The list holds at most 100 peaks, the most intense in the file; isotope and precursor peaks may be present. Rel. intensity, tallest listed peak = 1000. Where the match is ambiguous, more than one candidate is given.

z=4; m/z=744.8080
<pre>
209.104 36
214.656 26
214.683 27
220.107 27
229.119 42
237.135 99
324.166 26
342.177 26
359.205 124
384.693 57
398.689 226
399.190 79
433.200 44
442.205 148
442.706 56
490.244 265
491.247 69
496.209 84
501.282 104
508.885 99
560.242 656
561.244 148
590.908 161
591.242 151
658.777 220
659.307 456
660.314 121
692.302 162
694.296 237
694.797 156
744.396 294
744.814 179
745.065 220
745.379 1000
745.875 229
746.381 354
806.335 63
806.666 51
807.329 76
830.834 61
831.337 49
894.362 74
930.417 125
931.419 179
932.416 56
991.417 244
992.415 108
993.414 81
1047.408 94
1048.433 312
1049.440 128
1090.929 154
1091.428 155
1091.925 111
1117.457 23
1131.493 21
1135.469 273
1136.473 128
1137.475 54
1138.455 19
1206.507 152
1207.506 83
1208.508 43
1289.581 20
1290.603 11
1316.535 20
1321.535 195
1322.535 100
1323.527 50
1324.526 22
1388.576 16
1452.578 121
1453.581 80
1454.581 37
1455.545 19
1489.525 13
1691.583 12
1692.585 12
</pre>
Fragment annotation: AH internal = 209.104, VH internal = 237.135, VHS internal = 324.166, y3-NH3 = 342.177, y3 = 359.205, b7++ = 398.689, b7++ 13C = 399.190, b8-H2O++ = 433.200, b8++ = 442.205, b8++ 13C = 442.706, y4 = 490.244, y4 13C = 491.247, y9++ = 496.209, b15+++ = 508.885, b5 = 560.242, b5 13C = 561.244, b17+++ = 590.908, b17+++ 13C = 591.242, b13++ = 658.777, b6 = 659.307, b6 13C = 660.314, y6 = 692.302, b14++ = 694.296, b14++ 13C = 694.797, y24+++ = 806.335, y24+++ 13C = 806.666, y7 = 807.329, y16++ = 830.834, y16++ 13C = 831.337, y8 = 894.362, y9 = 991.417, y9 13C = 992.415, y9 13C2 = 993.414, y21++ = 1047.408, y10 = 1048.433, y10 13C = 1049.440, y22++ = 1090.929, y22++ 13C = 1091.428, y22++ 13C2 = 1091.925, y11-H2O = 1117.457, y11 = 1135.469, y11 13C = 1136.473, y11 13C2 = 1137.475, y12 = 1206.507, y12 13C = 1207.506, y12 13C2 = 1208.508, b13 = 1316.535, y13 = 1321.535, y13 13C = 1322.535, y13 13C2 = 1323.527, y13 13C3 = 1324.526, y14 = 1452.578, y14 13C = 1453.581, y14 13C2 = 1454.581
Possible identities:
- NRSSDVHSSGSSDAHMDASGPSDSDMPSR - 0.99
Calculated monoisotopic mass: 2975.2006 Da
Error: +0.8 ppm
Intensity explained: 70%
Backbone bonds with an ion: 17 of 28
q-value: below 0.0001
Protein: U2 snRNP-associated SURP motif-containing protein (U2surp, Q6NV83)
Precursor neutral mass: 2975.203 Da

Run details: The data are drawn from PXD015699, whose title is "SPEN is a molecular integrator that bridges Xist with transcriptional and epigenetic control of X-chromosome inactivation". Organism of origin: Mus musculus. Sample conditions: material: nuclear extract; extract: GFP-trap immunoprecipitate. Digestion was done with trypsin. Recorded with HCD fragmentation (instrument: Q Exactive HF-X).